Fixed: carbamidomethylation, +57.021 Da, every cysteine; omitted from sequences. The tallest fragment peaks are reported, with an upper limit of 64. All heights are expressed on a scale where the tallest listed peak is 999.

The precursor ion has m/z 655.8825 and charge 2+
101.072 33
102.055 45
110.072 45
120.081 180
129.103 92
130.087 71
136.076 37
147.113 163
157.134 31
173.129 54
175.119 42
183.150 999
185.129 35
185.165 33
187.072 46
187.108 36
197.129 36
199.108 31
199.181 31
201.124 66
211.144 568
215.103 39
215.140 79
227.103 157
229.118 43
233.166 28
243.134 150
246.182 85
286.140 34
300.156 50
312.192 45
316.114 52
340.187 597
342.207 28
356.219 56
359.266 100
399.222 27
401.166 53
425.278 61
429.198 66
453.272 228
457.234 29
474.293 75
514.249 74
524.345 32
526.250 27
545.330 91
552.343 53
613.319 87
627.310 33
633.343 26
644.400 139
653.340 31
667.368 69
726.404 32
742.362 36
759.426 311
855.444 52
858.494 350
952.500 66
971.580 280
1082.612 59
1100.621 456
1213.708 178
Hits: {"PLELVDVADLVK": "high, 99%"}
Mods: none; Molecular formula: C60H103N13O19; Theoretical neutral mass: 1309.7493 Da; Intensity explained: 82%; Backbone bonds with an ion: 11 of 11; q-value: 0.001; From protein: Aspartate--tRNA ligase (aspS, Q7MB41); Residues: 289-300; Species: Photorhabdus laumondii; Observed mass: 1309.750 Da; Cleavage: one end was not made by the enzyme; Order not shown by the fragments: none
Explained peaks: 102.055 is imm(E), 129.103 is y1-18, 130.087 is y1-17, 147.113 is y1, 183.150 is a2, 187.072 is internal-AD, 187.108 is internal-VD-28, 201.124 is internal-DL-28, 211.144 is b2, 215.103 is internal-VD, 215.140 is internal-LE-28, 229.118 is internal-DL, 243.134 is internal-LE, 246.182 is y2, 286.140 is internal-DVA, 300.156 is internal-ADL, 312.192 is a3, 340.187 is b3, 342.207 is internal-ELV, 356.219 is internal-LEL, 359.266 is y3, 399.222 is internal-VADL, 401.166 is internal-DVAD, 425.278 is a4, 453.272 is b4, 457.234 is internal-ELVD, 474.293 is y4, 524.345 is a5, 545.330 is y5, 552.343 is b5, 644.400 is y6, 667.368 is b6, 759.426 is y7, 858.494 is y8, 952.500 is b9, 971.580 is y9, 1082.612 is y10-18, 1100.621 is y10, 1213.708 is y11

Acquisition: The sample derives from Photorhabdus laumondii. Enzyme used for proteolysis: trypsin. The peptides were measured on Q Exactive.